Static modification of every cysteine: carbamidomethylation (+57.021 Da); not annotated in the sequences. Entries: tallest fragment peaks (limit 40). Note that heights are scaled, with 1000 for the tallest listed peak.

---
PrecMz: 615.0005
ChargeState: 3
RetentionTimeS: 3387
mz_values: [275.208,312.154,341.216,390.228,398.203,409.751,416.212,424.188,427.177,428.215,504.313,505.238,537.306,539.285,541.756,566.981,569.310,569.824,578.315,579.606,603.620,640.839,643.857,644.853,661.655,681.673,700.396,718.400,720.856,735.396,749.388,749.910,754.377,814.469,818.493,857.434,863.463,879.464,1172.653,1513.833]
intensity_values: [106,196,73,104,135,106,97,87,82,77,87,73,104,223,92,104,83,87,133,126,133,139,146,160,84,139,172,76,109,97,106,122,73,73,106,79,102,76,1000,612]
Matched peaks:
ion	m/z
y2	275.208
y3	390.228
y7	818.493
y7^2	409.751
y10	1172.653
y11^2	643.857
y12^2	700.396
y13	1513.833
y10-NH3^2	578.315
b3-H2O	312.154
b4-NH3	427.177
b5-H2O	539.285
internal-LNL	341.216
Putative peptide: ESLNLNPEQTTLLDKK (fairly high, 90%)
Mods: none; Theoretical neutral mass: 1841.9735 Da; Explained intensity: 53%; Cleavages seen: 7 of 15; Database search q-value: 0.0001; Source protein: Peptidase M3 (BKM63_03490, A0A1J7BXC1); Taxon: Flavobacterium johnsoniae; Measured neutral mass: 1841.980 Da

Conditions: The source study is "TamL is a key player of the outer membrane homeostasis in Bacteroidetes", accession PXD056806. Organism: Flavobacterium johnsoniae. Sample conditions: medium: CYE medium. Digestion enzyme: trypsin. Spectra from timsTOF Pro.